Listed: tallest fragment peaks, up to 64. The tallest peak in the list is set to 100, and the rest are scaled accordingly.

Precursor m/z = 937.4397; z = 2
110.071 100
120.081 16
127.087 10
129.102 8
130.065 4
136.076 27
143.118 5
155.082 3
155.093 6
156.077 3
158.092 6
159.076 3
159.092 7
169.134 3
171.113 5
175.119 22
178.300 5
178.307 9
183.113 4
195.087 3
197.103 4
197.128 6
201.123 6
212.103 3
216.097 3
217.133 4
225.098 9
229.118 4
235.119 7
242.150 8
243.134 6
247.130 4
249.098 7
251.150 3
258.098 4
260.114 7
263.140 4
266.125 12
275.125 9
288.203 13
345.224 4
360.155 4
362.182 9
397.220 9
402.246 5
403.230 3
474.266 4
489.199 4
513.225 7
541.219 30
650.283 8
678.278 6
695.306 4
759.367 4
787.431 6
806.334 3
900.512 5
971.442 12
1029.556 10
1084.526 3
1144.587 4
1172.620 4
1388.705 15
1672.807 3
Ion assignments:
* 175.12 = y1 +R
* 345.22 = y3 +AV
* 474.27 = y4 +E
* 787.43 = y7 +AIE
* 900.51 = y8 +I
* 1029.56 = y9 +E
* 1144.59 = y10 +D
* 1388.71 = y12 +PF
* 225.10 = b2 +HS
* 158.09 = y1-NH3
* 1672.81 = y15-CH4SO
* 197.10 = a2
* 360.16 = int PFD
* 489.20 = int PFDE
* 110.07 = immonium H
* 120.08 = immonium F
ID: HSM(+15.99)NPFDEIAIEEAVR - near certain
Formula: C80H124N22O28S
Monoisotopic mass: 1872.8676 Da
Precursor error: -1.5 ppm
Bonds covered: 9 of 15
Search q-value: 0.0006

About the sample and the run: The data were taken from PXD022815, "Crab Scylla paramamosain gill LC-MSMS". In terms of species, the sample is from Scylla paramamosain. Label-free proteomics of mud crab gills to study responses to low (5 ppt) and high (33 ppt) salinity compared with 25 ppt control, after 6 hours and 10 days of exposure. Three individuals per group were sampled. Gill proteins extracted with 8 M urea and sonication, cleaned up, separated by SDS-PAGE in five fractions, in-gel trypsin digestion, fractions pooled; C18 nanoLC with 194 min gradient on Orbitrap Fusion Lumos, DDA HCD; MaxQuant LFQ. Proteins were proteolysed with trypsin. Fragment spectra were generated by HCD and measured on Orbitrap Fusion Lumos.